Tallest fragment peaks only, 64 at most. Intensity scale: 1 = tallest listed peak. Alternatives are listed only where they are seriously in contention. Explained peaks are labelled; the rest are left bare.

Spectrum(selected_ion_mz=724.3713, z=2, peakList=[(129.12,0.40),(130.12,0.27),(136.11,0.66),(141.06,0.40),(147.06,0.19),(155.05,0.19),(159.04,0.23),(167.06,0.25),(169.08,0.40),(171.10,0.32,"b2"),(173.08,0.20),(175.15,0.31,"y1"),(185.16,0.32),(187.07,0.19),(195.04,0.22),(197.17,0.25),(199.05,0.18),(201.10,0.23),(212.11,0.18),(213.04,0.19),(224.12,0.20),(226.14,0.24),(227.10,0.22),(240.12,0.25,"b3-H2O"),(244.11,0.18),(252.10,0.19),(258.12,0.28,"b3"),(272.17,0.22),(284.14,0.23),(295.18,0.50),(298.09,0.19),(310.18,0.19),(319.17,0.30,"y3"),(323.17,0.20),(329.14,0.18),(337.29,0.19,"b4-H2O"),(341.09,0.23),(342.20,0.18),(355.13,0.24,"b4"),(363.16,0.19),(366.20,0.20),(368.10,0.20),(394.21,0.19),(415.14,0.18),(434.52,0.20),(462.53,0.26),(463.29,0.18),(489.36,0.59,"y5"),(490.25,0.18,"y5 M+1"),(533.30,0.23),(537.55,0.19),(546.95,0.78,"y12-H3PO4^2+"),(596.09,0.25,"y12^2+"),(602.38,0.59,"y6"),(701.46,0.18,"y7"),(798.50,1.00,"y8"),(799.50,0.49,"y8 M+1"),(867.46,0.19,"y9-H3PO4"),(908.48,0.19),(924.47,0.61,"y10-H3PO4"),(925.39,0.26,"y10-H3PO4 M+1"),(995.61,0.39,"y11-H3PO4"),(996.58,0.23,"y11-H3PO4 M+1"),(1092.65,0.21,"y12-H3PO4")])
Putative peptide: LGSPAGS[Phospho]PVLGISGR (very high)
Calculated mass: 1446.7232 Da
Precursor mass error: +3.3 ppm
Protein: Diacylglycerol kinase theta (Dgkq, Q6P5E8)
Position in protein: 20-34
Organism: Mus musculus
Precursor neutral mass: 1446.728 Da

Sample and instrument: Sample source (organism): Mus musculus. Recorded on Orbitrap Fusion Lumos. Expect fragment mass errors of up to 0.5 m/z.